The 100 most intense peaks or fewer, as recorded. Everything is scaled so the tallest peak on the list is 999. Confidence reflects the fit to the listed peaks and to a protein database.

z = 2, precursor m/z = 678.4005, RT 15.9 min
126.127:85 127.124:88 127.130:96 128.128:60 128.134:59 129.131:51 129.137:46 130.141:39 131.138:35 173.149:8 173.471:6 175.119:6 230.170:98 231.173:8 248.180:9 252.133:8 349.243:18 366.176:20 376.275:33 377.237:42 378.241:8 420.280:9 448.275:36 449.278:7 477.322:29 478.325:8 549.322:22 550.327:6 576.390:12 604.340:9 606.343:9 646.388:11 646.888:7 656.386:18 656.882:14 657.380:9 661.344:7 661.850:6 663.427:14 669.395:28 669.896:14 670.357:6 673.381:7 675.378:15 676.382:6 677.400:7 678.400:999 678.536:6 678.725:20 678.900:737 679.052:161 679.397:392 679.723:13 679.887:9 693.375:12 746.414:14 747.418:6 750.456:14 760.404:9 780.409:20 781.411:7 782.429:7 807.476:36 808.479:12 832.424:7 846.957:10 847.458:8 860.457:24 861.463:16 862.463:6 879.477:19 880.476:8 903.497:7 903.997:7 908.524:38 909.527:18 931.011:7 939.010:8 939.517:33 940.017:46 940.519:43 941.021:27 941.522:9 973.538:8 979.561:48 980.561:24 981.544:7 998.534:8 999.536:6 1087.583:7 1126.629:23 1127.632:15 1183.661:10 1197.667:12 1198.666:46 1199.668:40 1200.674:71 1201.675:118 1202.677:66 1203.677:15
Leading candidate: (tmt)-FATGSSVTK(tmt)
Confidence: almost certain, 99%
Could also be: -
Mass error: +0.2 ppm
Intensity explained: 75%
Bonds covered: 8 of 8
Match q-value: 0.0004
Taxon: Chaetomium thermophilum
Order not shown by the fragments: none
Fragment matches: 126.127 is reporter, 127.124 is reporter, 127.130 is reporter, 128.128 is reporter, 128.134 is reporter, 129.131 is reporter, 129.137 is reporter, 130.141 is reporter, 131.138 is reporter, 230.170 is intact tag, 231.173 is intact tag 13C, 349.243 is a(1), 376.275 is y(1), 377.237 is b(1), 378.241 is b(1) 13C, 420.280 is a(2), 448.275 is b(2), 449.278 is b(2) 13C, 477.322 is y(2), 478.325 is y(2) 13C, 549.322 is b(3), 550.327 is b(3) 13C, 576.390 is y(3), 606.343 is b(4), 663.427 is y(4), 669.395 is p-H2O++, 669.896 is p-H2O++ 13C, 678.400 is p++, 678.900 is p++ 13C, 679.397 is p++ 13C2, 693.375 is b(5), 750.456 is y(5), 780.409 is b(6), 781.411 is b(6) 13C, 807.476 is y(6), 808.479 is y(6) 13C, 879.477 is b(7), 880.476 is b(7) 13C, 908.524 is y(7), 909.527 is y(7) 13C, 979.561 is y(8), 980.561 is y(8) 13C

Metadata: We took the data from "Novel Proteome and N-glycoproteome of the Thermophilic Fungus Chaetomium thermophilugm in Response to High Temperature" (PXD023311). This one is from Thermochaetoides thermophila. The digest was prepared with trypsin. Instrument = Q Exactive Plus; fragmentation = HCD.